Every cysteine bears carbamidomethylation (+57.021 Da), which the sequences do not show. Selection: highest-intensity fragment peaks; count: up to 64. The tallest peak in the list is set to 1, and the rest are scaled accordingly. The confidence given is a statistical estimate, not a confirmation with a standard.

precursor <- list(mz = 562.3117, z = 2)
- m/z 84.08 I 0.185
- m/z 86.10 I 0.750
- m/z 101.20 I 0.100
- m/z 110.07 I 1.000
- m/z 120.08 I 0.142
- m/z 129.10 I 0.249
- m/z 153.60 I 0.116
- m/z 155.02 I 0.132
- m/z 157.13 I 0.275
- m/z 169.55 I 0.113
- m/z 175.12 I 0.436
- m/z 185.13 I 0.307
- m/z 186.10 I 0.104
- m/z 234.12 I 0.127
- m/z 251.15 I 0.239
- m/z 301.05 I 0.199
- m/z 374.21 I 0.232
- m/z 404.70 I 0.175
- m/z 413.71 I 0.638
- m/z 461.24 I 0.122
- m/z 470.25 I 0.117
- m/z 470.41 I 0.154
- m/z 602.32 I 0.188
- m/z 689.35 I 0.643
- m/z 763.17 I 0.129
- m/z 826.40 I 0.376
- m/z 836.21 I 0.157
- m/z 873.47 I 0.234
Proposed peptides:
1. ALLHSIDQAR: 0.99
Chemical formula: C48H82N16O15; Calculated mass: 1122.6146 Da; Share of listed intensity explained: 70%; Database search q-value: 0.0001; Protein: Beta-N-acetylglucosaminidase (nagZ, A0A0K2G6R4); Position in protein: 350-359; Organism: Nitrospira moscoviensis; Measured neutral mass: 1122.609 Da; Residues whose order the peaks leave open: A1-L2, I6-D7, Q8-A9
Peak labels:
110.07: Imm-H
86.10: Imm-L/I
689.35: y6
413.71: y7++
175.12: y1
826.40: y7
185.13: b2
157.13: a2
251.15: int(LH)
374.21: y3
602.32: y5
404.70: y7-H2O++
470.25: y8++

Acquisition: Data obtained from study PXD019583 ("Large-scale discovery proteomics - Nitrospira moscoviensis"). Sample source (organism): Nitrospira moscoviensis. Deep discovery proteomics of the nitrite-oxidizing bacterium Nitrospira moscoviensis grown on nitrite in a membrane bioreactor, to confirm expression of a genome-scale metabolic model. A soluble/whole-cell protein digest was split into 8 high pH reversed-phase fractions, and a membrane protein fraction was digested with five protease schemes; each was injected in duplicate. Experimental condition: run type: fraction series; strain: M-1; genome: NZ_CP011801.1; material: cells; medium: NOB mineral salts medium with nitrite; setting: membrane bioreactor, steady state; extract: soluble protein fraction, high pH reversed-phase fractionated; fraction: high pH fraction 4. Proteins were subjected to digestion with trypsin. Data acquired on Q Exactive.